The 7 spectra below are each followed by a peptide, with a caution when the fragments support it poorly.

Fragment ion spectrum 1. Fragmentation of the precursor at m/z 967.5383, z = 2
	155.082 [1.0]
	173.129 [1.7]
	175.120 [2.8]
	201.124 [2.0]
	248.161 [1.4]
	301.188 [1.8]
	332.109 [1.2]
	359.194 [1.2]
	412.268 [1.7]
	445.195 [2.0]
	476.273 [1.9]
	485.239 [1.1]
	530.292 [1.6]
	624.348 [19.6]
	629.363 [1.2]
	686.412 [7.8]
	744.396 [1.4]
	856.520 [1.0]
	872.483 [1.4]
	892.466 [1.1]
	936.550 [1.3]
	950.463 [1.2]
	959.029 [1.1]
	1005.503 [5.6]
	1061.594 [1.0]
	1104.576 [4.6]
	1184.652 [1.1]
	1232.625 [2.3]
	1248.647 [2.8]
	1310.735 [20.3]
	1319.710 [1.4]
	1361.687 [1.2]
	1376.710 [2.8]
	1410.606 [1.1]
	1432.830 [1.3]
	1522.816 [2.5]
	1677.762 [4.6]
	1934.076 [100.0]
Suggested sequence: VGVRPDPLVESLGLPTER
Confidence: 90%
Error: -0.6 ppm; Residues the ladder does not order: V1-R4, P5-D6, P7-E10, S11-L14, P15-E17
Explained peaks: 1934.08 [precursor+], 1310.74 [y12+], 624.35 [b6+], 175.12 [y1+], 1522.82 [y14+], 412.27 [b4+], 872.48 [y8+], 1432.83 [b14+], 485.24 [y4-NH3+], 959.03 [precursor-NH3++]

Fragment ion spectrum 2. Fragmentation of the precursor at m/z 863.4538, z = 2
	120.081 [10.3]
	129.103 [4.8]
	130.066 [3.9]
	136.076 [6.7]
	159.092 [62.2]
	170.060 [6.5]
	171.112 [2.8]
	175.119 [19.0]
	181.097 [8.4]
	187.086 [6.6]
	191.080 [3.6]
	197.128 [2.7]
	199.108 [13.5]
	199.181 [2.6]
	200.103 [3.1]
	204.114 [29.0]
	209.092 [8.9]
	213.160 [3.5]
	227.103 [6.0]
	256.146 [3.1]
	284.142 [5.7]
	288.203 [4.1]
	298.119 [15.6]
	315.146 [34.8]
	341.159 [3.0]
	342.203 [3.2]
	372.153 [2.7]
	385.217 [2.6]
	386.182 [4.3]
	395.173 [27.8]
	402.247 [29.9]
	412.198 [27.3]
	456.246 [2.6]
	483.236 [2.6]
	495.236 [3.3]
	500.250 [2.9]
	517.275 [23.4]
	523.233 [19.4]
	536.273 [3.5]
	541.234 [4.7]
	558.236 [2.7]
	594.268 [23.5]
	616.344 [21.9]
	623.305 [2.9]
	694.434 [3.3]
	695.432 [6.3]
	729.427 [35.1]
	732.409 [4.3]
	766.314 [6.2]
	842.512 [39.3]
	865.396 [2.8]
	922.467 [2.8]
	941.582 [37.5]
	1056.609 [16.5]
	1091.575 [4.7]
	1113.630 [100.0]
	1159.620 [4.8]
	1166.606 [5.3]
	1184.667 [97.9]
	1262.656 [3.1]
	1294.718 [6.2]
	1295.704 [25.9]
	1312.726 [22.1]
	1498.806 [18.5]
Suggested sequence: EPWQAGDVLLVDNIR at M+1
Confidence: 99%
Residues the ladder does not order: E1-P2
Explained peaks: 1113.63 [y10+], 1184.67 [y11+], 159.09 [W immonium], 842.51 [y7+], 941.58 [y8+], 729.43 [y6+], 315.15 [int WQ], 402.25 [y3+], 395.17 [b3-H2O+], 412.20 [int PWQ], 1295.70 [y12-NH3+], 594.27 [b5-H2O+], 517.28 [y4+], 1312.73 [y12+], 616.34 [y5+], 523.23 [b4-H2O+], 175.12 [y1+], 1498.81 [y13+], 1056.61 [y9+], 199.11 [a2+], 209.09 [b2-H2O+], 766.31 [b7-H2O+], 1294.72 [y12-H2O+], 227.10 [b2+], 284.14 [int PW], 386.18 [int WQA], 288.20 [y2+], 213.16 [int VL], 200.10 [int QA], 256.15 [int PW-CO], 500.25 [y4-NH3+], 372.15 [int QAGD], 385.22 [y3-NH3+], 483.24 [int PWQA]

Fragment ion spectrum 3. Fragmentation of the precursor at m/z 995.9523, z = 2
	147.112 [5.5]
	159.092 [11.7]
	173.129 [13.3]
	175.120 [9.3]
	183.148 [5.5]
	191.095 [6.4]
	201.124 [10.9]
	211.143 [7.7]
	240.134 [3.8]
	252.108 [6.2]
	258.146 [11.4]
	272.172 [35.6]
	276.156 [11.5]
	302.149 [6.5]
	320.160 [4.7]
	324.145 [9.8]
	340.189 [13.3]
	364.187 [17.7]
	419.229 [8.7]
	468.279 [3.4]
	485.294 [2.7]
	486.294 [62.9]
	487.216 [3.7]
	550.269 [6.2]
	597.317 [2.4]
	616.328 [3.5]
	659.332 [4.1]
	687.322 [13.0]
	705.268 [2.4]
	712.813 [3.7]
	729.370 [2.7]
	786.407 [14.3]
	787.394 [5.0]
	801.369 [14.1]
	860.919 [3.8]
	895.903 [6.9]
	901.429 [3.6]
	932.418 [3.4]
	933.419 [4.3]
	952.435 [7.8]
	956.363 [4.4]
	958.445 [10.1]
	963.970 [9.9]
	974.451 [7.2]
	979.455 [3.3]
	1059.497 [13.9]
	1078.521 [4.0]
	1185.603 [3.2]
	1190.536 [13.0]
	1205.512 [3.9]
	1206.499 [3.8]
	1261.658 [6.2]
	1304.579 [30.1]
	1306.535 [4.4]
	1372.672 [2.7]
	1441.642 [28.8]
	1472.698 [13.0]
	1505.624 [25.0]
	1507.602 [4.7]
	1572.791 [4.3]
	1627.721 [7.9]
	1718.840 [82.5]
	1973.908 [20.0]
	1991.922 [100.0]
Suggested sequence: SIYWHNMTGDGGGEPLEK
Confidence: 99%
Error: +0.5 ppm; Residues the ladder does not order: G12-E14, P15-L16
Explained peaks: 486.29 [y4+], 1304.58 [y13+], 1441.64 [y14+], 1505.62 [b14+], 364.19 [b3+], 786.41 [y8+], 801.37 [b6+], 1059.50 [y11+], 173.13 [a2+], 340.19 [int EPL], 1190.54 [y12+], 687.32 [b5+], 159.09 [W immonium], 276.16 [y2+], 258.15 [y2-H2O+], 201.12 [b2+], 958.45 [y10+], 324.15 [int WH], 1627.72 [y15+], 952.44 [y17++], 211.14 [int PL], 895.90 [y16++], 252.11 [int HN], 550.27 [b4+], 147.11 [y1+], 183.15 [int PL-CO], 659.33 [a5+], 1205.51 [b10+], 712.81 [y14-NH3++], 901.43 [y9+], 468.28 [y4-H2O+], 932.42 [b7+], 729.37 [y7+], 597.32 [y5-H2O+]

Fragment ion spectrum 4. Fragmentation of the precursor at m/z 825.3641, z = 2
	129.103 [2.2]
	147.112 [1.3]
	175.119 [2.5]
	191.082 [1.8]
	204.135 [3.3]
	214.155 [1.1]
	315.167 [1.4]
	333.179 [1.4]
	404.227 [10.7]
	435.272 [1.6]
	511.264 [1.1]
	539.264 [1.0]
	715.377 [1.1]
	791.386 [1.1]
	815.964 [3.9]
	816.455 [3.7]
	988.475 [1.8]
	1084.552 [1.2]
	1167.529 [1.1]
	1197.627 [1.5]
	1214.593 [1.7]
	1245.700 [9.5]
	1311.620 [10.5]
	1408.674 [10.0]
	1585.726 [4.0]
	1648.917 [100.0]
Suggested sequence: TAQTHW(diox)EGNLM(ox)EGK
Confidence: 35%
Explained peaks: 204.14 [y2+], 129.10 [y1-H2O+], 315.17 [y3-H2O+], 333.18 [y3+], 147.11 [y1+], 511.26 [a5+], 539.26 [b5+]

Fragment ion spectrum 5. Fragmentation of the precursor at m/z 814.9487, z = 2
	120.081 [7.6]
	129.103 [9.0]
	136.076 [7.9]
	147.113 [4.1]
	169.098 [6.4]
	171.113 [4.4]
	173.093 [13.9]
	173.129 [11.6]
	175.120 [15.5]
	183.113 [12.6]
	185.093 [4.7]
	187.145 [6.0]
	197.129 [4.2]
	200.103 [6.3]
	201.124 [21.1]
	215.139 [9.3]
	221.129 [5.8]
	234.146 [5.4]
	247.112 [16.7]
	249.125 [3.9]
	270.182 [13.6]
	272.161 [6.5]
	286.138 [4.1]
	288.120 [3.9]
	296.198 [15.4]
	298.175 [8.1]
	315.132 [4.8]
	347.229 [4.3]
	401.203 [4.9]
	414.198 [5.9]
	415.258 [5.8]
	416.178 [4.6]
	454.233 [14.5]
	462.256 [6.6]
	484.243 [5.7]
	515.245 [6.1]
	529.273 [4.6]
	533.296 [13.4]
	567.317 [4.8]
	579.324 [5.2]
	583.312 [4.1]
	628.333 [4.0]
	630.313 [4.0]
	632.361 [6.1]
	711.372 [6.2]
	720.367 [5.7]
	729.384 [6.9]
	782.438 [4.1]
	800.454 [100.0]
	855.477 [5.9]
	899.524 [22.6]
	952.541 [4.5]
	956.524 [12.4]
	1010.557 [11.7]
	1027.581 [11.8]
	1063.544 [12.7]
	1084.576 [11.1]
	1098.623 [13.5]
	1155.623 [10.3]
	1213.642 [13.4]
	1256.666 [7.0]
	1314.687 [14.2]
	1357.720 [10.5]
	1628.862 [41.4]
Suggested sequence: VTLTDAQVPAVADLSK at M+1
Confidence: 99%
Residues the ladder does not order: V1-T2, P9-A10
Explained peaks: 800.45 [y8+], 899.52 [y9+], 201.12 [b2+], 296.20 [b3-H2O+], 454.23 [int PAVAD], 1314.69 [y13+], 1098.62 [y11+], 1213.64 [y12+], 533.30 [y5+], 183.11 [b2-H2O+], 1027.58 [y10+], 1010.56 [y10-NH3+], 173.13 [a2+], 215.14 [int TL], 129.10 [y1-H2O+], 729.38 [b7+], 462.26 [y4+], 169.10 [int PA], 200.10 [int AQ], 711.37 [b7-H2O+], 632.36 [y6+], 187.15 [int TL-CO], 414.20 [int DAQV], 415.26 [b4+], 234.15 [y2+], 401.20 [int LTDA], 315.13 [int DAQ], 567.32 [int PAVADL], 416.18 [int TDAQ], 171.11 [int AV], 347.23 [y3+], 197.13 [int VP], 147.11 [y1+], 583.31 [b6-H2O+], 782.44 [y8-H2O+], 288.12 [int TDA]

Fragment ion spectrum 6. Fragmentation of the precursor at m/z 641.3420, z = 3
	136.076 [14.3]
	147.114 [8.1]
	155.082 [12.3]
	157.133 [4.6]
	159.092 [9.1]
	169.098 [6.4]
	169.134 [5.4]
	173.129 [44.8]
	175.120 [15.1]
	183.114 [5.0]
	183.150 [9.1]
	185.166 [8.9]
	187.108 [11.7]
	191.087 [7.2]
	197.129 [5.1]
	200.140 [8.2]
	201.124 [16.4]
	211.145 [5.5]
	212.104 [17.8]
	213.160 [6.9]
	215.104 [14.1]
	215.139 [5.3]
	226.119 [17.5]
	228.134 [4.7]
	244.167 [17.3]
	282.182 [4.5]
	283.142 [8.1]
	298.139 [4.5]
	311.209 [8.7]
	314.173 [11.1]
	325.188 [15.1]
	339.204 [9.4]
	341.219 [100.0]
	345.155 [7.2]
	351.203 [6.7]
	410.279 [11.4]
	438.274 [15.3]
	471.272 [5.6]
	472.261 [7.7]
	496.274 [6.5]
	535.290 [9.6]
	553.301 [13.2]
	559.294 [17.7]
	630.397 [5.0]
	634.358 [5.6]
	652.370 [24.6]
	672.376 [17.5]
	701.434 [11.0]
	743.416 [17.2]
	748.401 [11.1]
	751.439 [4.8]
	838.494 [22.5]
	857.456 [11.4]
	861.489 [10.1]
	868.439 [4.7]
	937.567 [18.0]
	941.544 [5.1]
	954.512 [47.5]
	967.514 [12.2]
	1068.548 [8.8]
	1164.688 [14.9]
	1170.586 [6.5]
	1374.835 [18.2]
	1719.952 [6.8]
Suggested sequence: GPALVDVVTDPNALSMPPK at M+1
Confidence: 99%
Residues the ladder does not order: G1-P2, T9-D10
Explained peaks: 341.22 [y3+], 954.51 [y9+], 173.13 [int VT-CO], 652.37 [b7+], 212.10 [int PN], 559.29 [y5+], 226.12 [b3+], 672.38 [y6+], 244.17 [y2+], 743.42 [y7+], 201.12 [int VT], 438.27 [b5+], 215.10 [int VD], 553.30 [b6+], 155.08 [b2+], 967.51 [b10+], 187.11 [int VD-CO], 410.28 [a5+], 857.46 [y8+], 314.17 [int VDV], 535.29 [b6-H2O+], 339.20 [b4+], 185.17 [int LV-CO], 311.21 [a4+], 147.11 [y1+], 283.14 [int PNA], 472.26 [y4+], 213.16 [int LV], 1170.59 [y11+], 169.10 [int PA], 634.36 [b7-H2O+], 183.11 [int VT-H2O], 751.44 [b8+], 282.18 [int PAL]

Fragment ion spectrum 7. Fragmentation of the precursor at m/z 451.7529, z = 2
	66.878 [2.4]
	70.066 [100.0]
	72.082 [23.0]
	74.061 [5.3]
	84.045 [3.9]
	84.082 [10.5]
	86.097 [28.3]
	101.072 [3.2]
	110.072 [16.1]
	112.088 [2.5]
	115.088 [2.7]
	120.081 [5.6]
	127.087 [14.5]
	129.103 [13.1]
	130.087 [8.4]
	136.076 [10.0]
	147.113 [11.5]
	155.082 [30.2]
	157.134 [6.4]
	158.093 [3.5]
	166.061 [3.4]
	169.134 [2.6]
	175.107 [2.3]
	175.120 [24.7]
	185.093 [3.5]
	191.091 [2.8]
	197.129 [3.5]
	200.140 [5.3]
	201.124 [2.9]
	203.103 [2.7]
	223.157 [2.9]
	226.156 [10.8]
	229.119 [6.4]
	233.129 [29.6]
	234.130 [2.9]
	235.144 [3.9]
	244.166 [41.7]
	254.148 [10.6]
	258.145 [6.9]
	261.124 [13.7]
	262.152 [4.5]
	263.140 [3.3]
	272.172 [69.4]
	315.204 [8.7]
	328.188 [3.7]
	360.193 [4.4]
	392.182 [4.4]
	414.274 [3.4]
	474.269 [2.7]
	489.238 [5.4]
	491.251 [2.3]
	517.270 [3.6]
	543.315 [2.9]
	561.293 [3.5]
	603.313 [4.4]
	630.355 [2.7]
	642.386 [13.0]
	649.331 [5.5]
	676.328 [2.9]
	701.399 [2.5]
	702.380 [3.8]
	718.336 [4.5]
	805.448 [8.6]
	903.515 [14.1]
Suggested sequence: PYVEVAPK
Confidence: 99%
Error: +0.4 ppm; Residues the ladder does not order: none
Explained peaks: 70.07 [P immonium], 244.17 [y2+], 233.13 [a2+], 72.08 [V immonium], 261.12 [b2+], 129.10 [y1-H2O+], 642.39 [y6+], 147.11 [y1+], 226.16 [y2-H2O+], 84.08 [K-NH3 immonium], 136.08 [Y immonium], 315.20 [y3+], 805.45 [y7+], 130.09 [y1-NH3+], 229.12 [int VE], 489.24 [b4+], 392.18 [int YVE], 360.19 [b3+], 235.14 [int YV-CO], 84.05 [E-H2O immonium], 328.19 [int VEV], 414.27 [y4+], 263.14 [int YV], 543.32 [y5+], 201.12 [int VE-CO], 234.13 [a2+ isotope], 491.25 [int YVEV]

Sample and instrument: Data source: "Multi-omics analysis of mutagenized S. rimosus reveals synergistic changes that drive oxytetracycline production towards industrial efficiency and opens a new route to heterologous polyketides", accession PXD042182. The biological material was derived from Streptomyces rimosus subsp. rimosus. Digestion enzyme: trypsin. Spectra from Q Exactive HF. Fragment m/z values are singly charged equivalents where a charge could be assigned, and as recorded otherwise.